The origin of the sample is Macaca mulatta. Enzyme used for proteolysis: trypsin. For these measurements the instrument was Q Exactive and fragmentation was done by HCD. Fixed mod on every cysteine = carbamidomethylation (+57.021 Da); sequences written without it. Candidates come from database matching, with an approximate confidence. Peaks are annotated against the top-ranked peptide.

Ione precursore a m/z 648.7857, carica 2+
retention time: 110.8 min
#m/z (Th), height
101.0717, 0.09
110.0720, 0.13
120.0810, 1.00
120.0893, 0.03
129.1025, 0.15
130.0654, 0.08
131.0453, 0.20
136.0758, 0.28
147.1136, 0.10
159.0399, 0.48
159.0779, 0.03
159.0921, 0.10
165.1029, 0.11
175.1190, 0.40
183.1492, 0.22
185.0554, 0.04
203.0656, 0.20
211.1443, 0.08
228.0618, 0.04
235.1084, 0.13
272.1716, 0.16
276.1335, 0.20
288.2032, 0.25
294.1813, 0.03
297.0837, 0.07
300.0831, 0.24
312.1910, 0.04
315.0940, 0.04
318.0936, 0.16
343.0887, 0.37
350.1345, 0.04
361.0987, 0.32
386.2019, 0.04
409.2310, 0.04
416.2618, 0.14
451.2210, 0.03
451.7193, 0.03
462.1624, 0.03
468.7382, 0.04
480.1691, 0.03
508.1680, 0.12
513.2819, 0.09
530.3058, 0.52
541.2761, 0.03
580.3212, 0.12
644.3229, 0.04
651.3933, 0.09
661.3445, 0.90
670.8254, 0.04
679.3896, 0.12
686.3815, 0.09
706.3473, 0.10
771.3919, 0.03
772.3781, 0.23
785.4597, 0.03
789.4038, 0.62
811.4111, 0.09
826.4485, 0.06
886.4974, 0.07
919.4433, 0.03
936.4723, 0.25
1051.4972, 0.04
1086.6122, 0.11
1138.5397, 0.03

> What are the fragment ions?
| m/z | ion |
|---|---|
| 120.0810 | imm. F |
| 661.3445 | y5 |
| 789.4038 | y6 |
| 530.3058 | y4 |
| 159.0399 | b1 |
| 175.1190 | y1 |
| 343.0887 | b3-H2O |
| 361.0987 | b3 |
| 288.2032 | y2 |
| 936.4723 | y7 |
| 772.3781 | y6-NH3 |
| 203.0656 | int SD |
| 131.0453 | a1 |
| 276.1335 | int FQ |
| 416.2618 | y3 |
| 508.1680 | b4 |
| 101.0717 | imm. Q |
| 513.2819 | y4-NH3 |
| 228.0618 | b2-H2O |
| 468.7382 | y7++ |
| 644.3229 | y5-NH3 |
| 1051.4972 | y8 |
| 185.0554 | int SD-H2O |
| 350.1345 | int SDF |
| 1138.5397 | y9 |
| 480.1691 | a4 |
| 919.4433 | y7-NH3 |

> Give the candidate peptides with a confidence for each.
(carb)-DSDFQMNQLR (prob. 90%)